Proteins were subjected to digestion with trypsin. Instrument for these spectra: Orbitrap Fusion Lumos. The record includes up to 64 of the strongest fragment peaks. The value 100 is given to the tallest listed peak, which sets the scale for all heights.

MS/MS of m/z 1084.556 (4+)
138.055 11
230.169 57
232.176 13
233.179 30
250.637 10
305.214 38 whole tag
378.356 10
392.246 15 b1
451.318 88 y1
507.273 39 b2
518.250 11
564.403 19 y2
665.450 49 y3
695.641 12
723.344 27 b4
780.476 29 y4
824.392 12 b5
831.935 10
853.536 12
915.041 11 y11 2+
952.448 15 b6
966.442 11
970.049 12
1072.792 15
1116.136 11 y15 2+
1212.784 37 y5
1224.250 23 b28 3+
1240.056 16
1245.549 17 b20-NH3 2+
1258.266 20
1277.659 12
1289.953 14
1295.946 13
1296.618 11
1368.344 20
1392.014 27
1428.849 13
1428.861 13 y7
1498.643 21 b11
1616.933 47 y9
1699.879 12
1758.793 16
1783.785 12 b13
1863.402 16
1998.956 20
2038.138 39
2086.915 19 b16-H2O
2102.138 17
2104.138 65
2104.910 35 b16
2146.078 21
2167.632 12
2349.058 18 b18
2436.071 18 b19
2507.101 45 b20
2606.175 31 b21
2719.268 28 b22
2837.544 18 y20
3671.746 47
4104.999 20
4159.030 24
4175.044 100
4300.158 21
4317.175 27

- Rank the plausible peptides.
  (tmtpro)-SDSETQTENSDREFSSPFSAVISTSEK(tmtpro)DTIK(tmtpro)
Chance of being right: 99%